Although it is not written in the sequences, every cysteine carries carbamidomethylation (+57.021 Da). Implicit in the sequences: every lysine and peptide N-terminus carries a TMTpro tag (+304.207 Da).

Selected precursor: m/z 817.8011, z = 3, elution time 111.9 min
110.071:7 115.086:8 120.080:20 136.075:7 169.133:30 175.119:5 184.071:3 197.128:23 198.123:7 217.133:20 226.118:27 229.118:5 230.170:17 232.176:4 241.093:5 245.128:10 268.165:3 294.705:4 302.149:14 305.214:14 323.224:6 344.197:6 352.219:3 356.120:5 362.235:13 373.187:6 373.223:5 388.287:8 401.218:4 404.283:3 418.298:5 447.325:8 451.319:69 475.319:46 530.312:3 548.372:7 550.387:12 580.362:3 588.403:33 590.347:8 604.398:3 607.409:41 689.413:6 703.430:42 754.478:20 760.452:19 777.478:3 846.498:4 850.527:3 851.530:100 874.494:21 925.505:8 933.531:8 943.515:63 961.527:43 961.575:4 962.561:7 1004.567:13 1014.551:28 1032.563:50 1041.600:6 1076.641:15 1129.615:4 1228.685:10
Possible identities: {"GILDGNSAPVFPQPFGVK": "high"}
Intensity explained: 86%; Backbone bonds with an ion: 16 of 17; From protein: ADP-ribosylhydrolase ARH1 (Adprh, P54923); Protein positions: 240-257; Protein's organism: Mus musculus; Observed mass: 2450.381 Da; Order not shown by the fragments: P12-Q13
Peak labels: 451.32 = y1; 550.39 = y2; 607.41 = y3; 754.48 = y4; 851.53 = y5; 1076.64 = y7; 362.24 = b1; 475.32 = b2; 588.40 = b3; 703.43 = b4; 760.45 = b5; 874.49 = b6; 961.53 = b7; 1032.56 = b8; 1129.62 = b9; 1228.69 = b10; 962.56 = y6-NH3; 530.31 = y7-NH3^2; 943.52 = b7-H2O; 1014.55 = b8-H2O; 447.33 = a2; 846.50 = a6; 933.53 = a7; 1004.57 = a8; 169.13 = internal-PV-CO; 197.13 = internal-PV; 198.12 = internal-PQ-CO; 217.13 = internal-FP-CO; 226.12 = internal-PQ; 229.12 = internal-LD; 245.13 = internal-FP; 268.17 = internal-APV; 302.15 = internal-PFG; 344.20 = internal-PVF; 373.19 = internal-FPQ; 401.22 = internal-PFGV; 120.08 = immonium F; 305.21 = tag ion

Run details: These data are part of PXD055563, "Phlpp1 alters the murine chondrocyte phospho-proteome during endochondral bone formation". The biological source of the sample is Mus musculus. Experimental condition: material: chondrocytes; extract: total protein (unenriched); fraction: 05. Cleaved with trypsin. Recorded on Orbitrap Fusion Lumos.